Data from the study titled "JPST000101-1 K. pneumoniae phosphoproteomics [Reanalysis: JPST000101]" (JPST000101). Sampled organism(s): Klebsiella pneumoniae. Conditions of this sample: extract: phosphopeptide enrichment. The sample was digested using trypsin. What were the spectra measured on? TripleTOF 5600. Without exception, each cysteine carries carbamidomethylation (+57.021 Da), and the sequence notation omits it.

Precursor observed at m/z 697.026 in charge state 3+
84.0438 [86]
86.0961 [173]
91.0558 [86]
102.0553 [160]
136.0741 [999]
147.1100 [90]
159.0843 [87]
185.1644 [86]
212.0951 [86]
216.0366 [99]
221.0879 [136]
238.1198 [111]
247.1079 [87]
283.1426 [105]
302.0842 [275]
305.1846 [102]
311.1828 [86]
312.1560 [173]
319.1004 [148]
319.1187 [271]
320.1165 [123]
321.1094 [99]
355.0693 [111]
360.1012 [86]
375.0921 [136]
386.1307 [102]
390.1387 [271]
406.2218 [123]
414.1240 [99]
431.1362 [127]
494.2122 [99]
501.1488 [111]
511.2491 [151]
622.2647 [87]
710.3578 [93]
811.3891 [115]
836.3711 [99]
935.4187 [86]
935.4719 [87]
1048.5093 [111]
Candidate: QTVAEAQTLVLVDDEATTGK
Confidence: good, 90%
Molecular formula: C88H149N23O35
Theoretical neutral mass: 2088.0586 Da
Bonds covered: 6 of 19
Neutral mass: 2088.056 Da
Order not shown by the fragments: Q1-V10, D13-A16, T18-G19
Fragment annotation: 84.0438 is immonium E-18 | 86.0961 is immonium L/I | 102.0553 is immonium E | 147.1100 is y1 | 305.1846 is y3 | 312.1560 is b3-17 | 360.1012 is DDE internal | 406.2218 is y4 | 431.1362 is DDEA internal | 511.2491 is b5-18 | 710.3578 is b7-18 | 811.3891 is b8-18 | 836.3711 is y8 | 935.4187 is y9 | 1048.5093 is y10